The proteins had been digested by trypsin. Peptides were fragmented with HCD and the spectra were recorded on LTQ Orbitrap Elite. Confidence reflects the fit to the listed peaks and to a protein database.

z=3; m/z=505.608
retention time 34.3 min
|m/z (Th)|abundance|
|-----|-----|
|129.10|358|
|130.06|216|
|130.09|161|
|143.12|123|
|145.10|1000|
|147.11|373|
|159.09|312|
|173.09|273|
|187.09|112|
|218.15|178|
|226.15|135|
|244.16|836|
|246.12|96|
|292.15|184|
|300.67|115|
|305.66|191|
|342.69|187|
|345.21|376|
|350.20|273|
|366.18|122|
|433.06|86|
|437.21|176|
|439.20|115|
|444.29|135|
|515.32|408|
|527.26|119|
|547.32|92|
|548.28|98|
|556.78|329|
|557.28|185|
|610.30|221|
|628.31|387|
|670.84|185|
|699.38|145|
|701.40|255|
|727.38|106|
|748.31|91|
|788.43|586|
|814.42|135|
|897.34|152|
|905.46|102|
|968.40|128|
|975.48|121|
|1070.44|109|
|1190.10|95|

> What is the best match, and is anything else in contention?
- ANGRQTVSWAVTPK (confidence 0.99)

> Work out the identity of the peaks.
y_1-H2O = 129.10, y_1-NH3 = 130.09, y_1 = 147.11, W immonium = 159.09, y_2-H2O = 226.15, y_2 = 244.16, b_6-H2O²⁺ = 305.66, y_6-NH3²⁺ = 342.69, y_3 = 345.21, y_5 = 515.32, b_5 = 527.26, b_6-H2O = 610.30, b_6 = 628.31, a_7 = 699.38, y_6 = 701.40, b_7 = 727.38, y_7 = 788.43, b_8 = 814.42